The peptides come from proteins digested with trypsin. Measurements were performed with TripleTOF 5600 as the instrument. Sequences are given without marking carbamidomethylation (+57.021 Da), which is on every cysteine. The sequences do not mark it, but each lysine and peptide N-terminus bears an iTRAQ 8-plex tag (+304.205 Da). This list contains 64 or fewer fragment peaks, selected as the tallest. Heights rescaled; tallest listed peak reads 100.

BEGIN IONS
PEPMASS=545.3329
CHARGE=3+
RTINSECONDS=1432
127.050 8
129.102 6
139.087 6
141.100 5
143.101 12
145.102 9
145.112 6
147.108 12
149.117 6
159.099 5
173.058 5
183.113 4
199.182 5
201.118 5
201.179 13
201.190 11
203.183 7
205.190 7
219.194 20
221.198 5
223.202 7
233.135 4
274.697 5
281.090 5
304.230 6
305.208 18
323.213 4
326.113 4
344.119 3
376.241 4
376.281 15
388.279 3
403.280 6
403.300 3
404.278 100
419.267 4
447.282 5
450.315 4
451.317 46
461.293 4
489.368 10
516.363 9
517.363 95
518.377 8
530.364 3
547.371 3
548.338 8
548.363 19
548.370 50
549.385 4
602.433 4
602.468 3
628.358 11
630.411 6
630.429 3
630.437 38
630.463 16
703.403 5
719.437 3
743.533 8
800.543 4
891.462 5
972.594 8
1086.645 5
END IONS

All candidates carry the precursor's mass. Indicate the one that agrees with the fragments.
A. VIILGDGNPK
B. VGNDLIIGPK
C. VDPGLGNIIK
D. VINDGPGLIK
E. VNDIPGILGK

Answer: A

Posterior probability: 99%
Assignments: int(GDGN) = 344.119, a1 = 376.281, b1 = 404.278, y1 = 451.317, a2 = 489.368, b2 = 517.363, y2 = 548.370, b3 = 630.437, y4 = 719.437, b4 = 743.533, b5 = 800.543, b7 = 972.594, b8 = 1086.645